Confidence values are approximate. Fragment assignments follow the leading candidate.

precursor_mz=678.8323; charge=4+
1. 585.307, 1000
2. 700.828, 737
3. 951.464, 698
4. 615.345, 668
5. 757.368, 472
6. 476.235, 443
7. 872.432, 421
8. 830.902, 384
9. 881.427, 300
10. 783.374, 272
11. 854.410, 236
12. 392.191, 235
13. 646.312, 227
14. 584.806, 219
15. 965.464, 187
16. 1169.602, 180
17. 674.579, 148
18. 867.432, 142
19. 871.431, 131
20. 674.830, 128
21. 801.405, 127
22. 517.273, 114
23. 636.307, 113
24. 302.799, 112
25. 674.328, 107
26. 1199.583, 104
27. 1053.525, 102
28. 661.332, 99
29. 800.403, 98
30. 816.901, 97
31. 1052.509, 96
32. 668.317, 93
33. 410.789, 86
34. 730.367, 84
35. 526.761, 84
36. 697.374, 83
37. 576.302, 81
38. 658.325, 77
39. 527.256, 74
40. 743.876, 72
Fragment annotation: 517.273 y4, 646.312 y5 +E, 783.374 y6 +H, 392.191 y6²⁺, 854.410 y7 +A, 951.464 y8 +P, 476.235 y8²⁺, 1052.509 y9 +T, 526.761 y9²⁺, 1199.583 y10 +F, 636.307 b12²⁺, 700.828 b13²⁺ +E, 757.368 b14²⁺ +I, 830.902 b15²⁺ +F, 881.427 b16²⁺ +T, 965.464 b18²⁺ +PA, 674.328 p-H2O⁴⁺, 674.579 p-NH3⁴⁺, 674.830 p-NH3⁴⁺ isotope
Match: RNSSPRSPTNSSEIFTPAHEENVR
Confidence in the match: high
Other candidates: none found
Modified residues: none
Theoretical neutral mass: 2711.3012 Da
Error: -0.4 ppm
Intensity explained: 56%
Organism: Mus musculus
Residues the ladder does not order: R1-S12, E21-R24

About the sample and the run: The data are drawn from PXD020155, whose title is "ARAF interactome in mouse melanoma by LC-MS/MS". Source species: Mus musculus. The sample: strain: NRAS-mutated mouse melanoma cells; material: cultured melanoma cells; medium: HAM F-12 with 10% fetal bovine serum; extract: anti-ARAF immunoprecipitation, on-bead tryptic digest. Proteins were proteolysed with trypsin. MS2 spectra: HCD, acquired on Q Exactive HF-X.